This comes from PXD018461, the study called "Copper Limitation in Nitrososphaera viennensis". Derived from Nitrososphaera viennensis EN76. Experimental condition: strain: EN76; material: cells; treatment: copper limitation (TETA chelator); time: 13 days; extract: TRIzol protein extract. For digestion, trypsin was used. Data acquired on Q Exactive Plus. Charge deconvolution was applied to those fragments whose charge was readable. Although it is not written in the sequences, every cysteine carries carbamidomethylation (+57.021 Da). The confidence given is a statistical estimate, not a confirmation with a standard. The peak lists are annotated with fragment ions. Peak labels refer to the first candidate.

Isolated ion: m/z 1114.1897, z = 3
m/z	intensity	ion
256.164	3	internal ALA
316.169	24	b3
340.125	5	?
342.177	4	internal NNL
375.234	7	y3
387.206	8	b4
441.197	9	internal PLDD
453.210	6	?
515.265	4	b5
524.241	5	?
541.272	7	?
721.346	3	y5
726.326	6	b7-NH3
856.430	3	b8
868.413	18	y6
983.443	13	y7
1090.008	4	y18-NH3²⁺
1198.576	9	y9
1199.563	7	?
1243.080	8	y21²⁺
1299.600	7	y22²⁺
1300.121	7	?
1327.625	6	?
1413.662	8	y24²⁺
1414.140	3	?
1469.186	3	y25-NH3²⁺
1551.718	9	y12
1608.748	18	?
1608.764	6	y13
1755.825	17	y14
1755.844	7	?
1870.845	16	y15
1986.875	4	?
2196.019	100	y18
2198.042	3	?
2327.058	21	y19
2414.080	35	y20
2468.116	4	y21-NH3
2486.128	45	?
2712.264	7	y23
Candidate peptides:
1. MALAQNNLASMPLDDFGPQQSKDFCWSLR (prob. 99%)
Mods: only the fixed ones
Mass error: -0.1 ppm
Share of listed intensity explained: 74%
Cleavages seen: 18 of 28
Source protein: Putative GTP binding protein (NVIE_006170, A0A060HHK9)
Position in protein: 186-214
Measured neutral mass: 3339.547 Da
Order not fixed by the main ion series: M1-L3, P12-D14, P18-Q20, S21-K22, C25-W26, S27-R29